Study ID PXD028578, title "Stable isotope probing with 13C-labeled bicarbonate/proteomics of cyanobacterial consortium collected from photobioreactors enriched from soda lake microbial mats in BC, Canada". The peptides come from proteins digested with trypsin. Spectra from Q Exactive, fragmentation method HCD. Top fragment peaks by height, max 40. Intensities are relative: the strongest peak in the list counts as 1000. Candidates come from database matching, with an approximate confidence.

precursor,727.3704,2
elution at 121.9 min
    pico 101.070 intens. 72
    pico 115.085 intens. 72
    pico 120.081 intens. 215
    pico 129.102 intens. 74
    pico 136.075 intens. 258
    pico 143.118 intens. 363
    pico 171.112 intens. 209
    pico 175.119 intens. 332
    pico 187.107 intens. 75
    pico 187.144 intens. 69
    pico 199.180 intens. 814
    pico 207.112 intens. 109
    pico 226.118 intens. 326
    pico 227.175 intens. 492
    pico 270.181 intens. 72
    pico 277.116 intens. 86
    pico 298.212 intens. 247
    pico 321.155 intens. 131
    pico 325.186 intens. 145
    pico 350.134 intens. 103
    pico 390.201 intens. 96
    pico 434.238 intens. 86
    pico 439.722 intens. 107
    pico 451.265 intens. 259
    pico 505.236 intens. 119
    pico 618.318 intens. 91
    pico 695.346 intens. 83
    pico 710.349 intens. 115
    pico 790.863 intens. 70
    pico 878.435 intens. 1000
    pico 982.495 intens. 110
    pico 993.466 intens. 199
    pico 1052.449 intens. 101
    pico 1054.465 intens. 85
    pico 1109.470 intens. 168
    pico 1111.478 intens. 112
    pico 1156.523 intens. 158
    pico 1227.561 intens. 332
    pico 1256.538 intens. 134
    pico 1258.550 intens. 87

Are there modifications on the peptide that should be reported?
Modifications to report: none.

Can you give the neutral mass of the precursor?
1452.726 Da, found by subtracting 1.00728 from the m/z and multiplying the difference by 2.

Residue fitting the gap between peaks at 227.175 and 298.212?
The residue matching the gap of 71.037 is alanine (A), residue mass 71.037.

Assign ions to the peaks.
{"y7": 878.435, "a2": 199.180, "b2": 227.175, "y1": 175.119, "y10": 1227.561, "Y immonium": 136.075, "b3": 298.212, "y8": 993.466, "y9": 1156.523, "y4": 505.236, "y7^2+": 439.722, "AYD internal": 350.134, "y5": 618.318}

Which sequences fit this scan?
#1 LIAYDPYISNER - 99%

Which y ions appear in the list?
y1, y4, y5, y7, y8, y9 and y10.